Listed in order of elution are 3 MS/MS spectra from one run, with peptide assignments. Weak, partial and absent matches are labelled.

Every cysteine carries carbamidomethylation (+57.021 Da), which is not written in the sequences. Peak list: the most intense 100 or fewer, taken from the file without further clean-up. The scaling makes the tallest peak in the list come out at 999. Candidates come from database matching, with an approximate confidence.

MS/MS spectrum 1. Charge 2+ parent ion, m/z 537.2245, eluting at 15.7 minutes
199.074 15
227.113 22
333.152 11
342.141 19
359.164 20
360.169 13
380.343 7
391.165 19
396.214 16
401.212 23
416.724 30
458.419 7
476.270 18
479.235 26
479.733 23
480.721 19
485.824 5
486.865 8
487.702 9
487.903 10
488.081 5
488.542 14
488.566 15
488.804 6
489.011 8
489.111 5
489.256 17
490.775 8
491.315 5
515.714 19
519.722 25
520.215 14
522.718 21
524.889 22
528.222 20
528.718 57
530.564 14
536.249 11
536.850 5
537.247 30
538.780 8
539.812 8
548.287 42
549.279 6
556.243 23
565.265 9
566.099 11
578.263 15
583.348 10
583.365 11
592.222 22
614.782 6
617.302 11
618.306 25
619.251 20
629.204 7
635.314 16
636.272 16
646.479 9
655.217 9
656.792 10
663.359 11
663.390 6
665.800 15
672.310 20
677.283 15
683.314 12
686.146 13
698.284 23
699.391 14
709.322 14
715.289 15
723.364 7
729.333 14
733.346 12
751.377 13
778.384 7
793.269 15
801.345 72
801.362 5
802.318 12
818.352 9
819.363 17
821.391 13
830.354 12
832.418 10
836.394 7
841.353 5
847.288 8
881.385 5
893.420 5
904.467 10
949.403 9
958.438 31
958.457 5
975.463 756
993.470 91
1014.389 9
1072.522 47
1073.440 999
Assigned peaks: [(227.11, "b2-NH3"), (342.14, "b3-NH3"), (359.16, "b3"), (401.21, "y3"), (528.22, "precursor-H2O(2+)"), (528.72, "precursor-NH3(2+)"), (548.29, "y4"), (617.30, "y5-H3PO4"), (655.22, "b5-H2O"), (672.31, "b6-H3PO4"), (715.29, "y5"), (801.35, "b7-H3PO4"), (819.36, "y7-H3PO4"), (1073.44, "precursor")]
Putative IDs:
1) RSDS[Phospho]FPER [strong]

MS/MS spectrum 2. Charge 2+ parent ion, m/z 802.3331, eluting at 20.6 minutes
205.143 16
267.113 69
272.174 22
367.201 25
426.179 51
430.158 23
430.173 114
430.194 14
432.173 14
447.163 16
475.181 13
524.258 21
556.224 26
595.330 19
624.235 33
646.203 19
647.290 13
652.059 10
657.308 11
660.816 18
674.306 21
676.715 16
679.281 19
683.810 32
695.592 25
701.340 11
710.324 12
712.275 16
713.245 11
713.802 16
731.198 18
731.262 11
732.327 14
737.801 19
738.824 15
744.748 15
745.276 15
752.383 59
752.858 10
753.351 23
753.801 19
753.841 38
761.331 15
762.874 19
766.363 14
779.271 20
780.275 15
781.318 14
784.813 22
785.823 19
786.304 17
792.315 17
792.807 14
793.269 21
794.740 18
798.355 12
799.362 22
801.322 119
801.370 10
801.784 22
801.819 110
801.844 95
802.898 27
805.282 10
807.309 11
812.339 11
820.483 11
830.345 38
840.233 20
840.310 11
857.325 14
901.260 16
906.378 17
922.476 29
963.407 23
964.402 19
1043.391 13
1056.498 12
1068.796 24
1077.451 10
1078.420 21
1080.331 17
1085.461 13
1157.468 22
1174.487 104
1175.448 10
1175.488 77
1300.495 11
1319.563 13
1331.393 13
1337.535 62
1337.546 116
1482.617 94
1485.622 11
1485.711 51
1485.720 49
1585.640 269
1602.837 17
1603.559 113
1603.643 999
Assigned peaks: [(267.11, "b2"), (430.17, "b3"), (447.16, "y3"), (624.24, "b5-NH3"), (647.29, "y5"), (737.80, "y12(2+)"), (753.35, "precursor-H3PO4(2+)"), (807.31, "y6"), (906.38, "y7"), (963.41, "y8"), (964.40, "y8+i"), (1077.45, "y9"), (1157.47, "y10-NH3"), (1174.49, "y10"), (1175.49, "y10+i"), (1319.56, "y11-H2O"), (1337.55, "y11")]
Putative IDs:
1) EHYPNGVCTVY[Phospho]GK [very strong]

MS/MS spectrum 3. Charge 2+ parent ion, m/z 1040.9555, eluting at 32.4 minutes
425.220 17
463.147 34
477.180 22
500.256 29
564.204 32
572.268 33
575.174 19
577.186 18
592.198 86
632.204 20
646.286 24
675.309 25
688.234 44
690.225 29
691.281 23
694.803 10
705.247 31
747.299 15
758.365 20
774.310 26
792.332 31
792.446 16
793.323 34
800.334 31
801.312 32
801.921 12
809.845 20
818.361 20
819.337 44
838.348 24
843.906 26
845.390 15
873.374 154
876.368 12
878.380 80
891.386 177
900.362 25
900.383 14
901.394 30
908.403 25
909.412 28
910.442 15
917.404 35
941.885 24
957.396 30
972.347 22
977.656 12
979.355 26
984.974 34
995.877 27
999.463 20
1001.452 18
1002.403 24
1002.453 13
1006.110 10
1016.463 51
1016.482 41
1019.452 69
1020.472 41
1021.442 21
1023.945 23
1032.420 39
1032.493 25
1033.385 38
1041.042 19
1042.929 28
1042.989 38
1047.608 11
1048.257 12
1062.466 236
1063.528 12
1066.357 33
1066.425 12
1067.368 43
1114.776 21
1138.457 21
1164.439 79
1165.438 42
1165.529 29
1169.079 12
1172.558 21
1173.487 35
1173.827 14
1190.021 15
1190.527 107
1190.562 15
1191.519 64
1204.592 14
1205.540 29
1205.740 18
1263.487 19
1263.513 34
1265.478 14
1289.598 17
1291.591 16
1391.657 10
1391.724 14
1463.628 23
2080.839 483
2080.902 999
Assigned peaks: [(575.17, "b5-NH3"), (592.20, "b5"), (691.28, "b6"), (774.31, "b7-H2O"), (792.33, "b7"), (873.37, "b8-H2O"), (878.38, "y6"), (891.39, "b8"), (901.39, "y15-H2O(2+)"), (1001.45, "b9-H2O"), (1002.40, "b9-NH3"), (1002.45, "b9-H2O+i"), (1019.45, "b9"), (1062.47, "y8"), (1173.49, "y9-NH3"), (1190.53, "y9"), (1289.60, "y10"), (1391.72, "y12-H3PO4"), (1463.63, "b13"), (2080.90, "precursor")]
Putative IDs:
1) CTNSEVTVQPSPYLS[Phospho]YR [weak]
2) CTNSEVTVQPSPY[Phospho]LSYR [very weak]
3) CTNSEVTVQPS[Phospho]PYLSYR [very weak]
4) CTNSEVTVQPSPYLSY[Phospho]R [very weak]
Positional isomers that this scan does not fully resolve.

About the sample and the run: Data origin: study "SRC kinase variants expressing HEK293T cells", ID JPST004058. The sample was obtained from Homo sapiens. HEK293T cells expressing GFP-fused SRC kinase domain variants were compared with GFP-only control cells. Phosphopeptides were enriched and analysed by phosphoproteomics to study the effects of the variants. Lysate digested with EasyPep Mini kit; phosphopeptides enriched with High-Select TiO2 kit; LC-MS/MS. Digestion enzyme: trypsin.